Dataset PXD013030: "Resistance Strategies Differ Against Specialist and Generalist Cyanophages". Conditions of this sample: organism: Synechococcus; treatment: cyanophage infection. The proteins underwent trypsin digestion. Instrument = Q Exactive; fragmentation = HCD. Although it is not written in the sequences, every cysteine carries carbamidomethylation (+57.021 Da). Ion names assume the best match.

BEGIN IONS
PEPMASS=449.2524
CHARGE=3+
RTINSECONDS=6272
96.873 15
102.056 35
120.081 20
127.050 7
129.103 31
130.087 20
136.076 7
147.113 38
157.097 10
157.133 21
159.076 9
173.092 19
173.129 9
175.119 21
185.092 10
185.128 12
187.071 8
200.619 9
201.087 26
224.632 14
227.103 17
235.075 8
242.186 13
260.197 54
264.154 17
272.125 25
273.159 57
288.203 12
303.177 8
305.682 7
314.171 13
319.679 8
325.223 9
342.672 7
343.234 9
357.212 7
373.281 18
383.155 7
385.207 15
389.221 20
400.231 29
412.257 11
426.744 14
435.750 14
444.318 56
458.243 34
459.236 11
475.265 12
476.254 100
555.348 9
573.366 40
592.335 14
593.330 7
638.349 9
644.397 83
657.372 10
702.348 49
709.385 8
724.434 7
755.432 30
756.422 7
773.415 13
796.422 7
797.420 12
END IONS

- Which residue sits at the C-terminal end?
  Lysine, symbol K.

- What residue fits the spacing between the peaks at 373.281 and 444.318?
  The gap amounts to 71.037; the matching residue is alanine (A) at residue mass 71.037.

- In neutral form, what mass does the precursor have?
  1344.735 Da; that is (m/z − 1.00728) times 3.

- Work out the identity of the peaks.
  147.113 -> y1 +K | 260.197 -> y2 +L | 373.281 -> y3 +I | 444.318 -> y4 +A | 573.366 -> y5 +E | 644.397 -> y6 +A | 435.750 -> y8++ +PE | 242.186 -> b2 +KL | 389.221 -> b3 +M[+15.9949] | 476.254 -> b4 +S | 702.348 -> b6 +PE | 129.103 -> y1-H2O | 130.087 -> y1-NH3 | 555.348 -> y5-H2O | 755.432 -> y7-H2O | 426.744 -> y8-H2O++ | 325.223 -> b3-CH4SO | 412.257 -> b4-CH4SO | 458.243 -> b4-H2O | 638.349 -> b6-CH4SO | 342.672 -> b6-H2O++ | 709.385 -> b7-CH4SO | 157.097 -> int(SP-CO) | 157.133 -> int(AI-CO) | 173.092 -> int(EA-CO) | 185.092 -> int(SP) | 185.128 -> int(AI) | 201.087 -> int(EA) | 227.103 -> int(PE) | 235.075 -> int(M[+15.9949]S) | 272.125 -> int(AEA) | 314.171 -> int(EAI) | 385.207 -> int(AEAI) | 102.056 -> imm E

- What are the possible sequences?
  KLM[+15.9949]SPEAEAILK, very high, 99%